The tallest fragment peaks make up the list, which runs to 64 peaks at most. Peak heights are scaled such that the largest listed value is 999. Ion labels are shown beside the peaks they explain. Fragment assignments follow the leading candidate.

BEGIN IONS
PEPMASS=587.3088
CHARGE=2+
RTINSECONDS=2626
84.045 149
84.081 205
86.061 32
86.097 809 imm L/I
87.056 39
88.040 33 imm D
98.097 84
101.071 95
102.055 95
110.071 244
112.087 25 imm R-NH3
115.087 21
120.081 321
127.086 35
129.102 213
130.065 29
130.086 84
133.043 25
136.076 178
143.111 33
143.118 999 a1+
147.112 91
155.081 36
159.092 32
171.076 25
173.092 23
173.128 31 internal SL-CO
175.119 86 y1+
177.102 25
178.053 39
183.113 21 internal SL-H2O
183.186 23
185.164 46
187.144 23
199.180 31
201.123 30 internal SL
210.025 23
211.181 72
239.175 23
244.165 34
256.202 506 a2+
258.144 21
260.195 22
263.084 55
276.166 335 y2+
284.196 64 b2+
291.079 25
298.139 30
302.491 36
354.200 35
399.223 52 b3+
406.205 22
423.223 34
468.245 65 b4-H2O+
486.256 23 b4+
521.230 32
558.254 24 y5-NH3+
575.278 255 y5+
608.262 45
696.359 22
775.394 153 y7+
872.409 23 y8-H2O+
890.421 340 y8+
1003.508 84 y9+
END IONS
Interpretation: (cam)-LLDSLPSDTR
ID confidence: 0.90
Mods: carbamidomethylation on the N-terminus | Elemental formula: C49H84N14O19 | Theoretical neutral mass: 1172.6037 Da | Error: -0.6 ppm | Share of listed intensity explained: 59% | Backbone bonds with an ion: 7 of 9 | Source protein: Plasma protease C1 inhibitor (SERPING1, P05155) | Observed mass: 1172.603 Da

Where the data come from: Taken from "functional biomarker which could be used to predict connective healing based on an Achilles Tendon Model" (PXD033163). The sample was prepared from Homo sapiens. Recorded for this sample: material: Achilles tendon biopsy; clinical group: acute Achilles tendon rupture; method: C18 nanoLC, Q Exactive HF, data-dependent HCD. The digestion used trypsin. Fragmentation type: HCD.